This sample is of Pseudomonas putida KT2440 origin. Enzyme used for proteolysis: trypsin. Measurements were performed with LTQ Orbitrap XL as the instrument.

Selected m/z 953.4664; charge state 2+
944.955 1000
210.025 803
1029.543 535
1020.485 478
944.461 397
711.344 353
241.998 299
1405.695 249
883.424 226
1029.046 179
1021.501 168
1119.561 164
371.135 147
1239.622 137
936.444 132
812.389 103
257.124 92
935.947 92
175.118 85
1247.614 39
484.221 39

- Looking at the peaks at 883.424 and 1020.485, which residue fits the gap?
  Here the gap is 137.061, a match for histidine (H) with its residue mass of 137.059.

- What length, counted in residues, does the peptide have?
  Residue count: 16.

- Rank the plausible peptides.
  {"QQMLSAQVHATPFYER": "firm"}

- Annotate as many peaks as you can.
  y1	175.12
b2	257.12
b3-NH3	371.14
b4-NH3	484.22
y5	711.34
y6	812.39
y7	883.42
precursor-H2O++	944.46
precursor-NH3++	944.96
y8	1020.49
y9	1119.56
y10	1247.61
y12	1405.70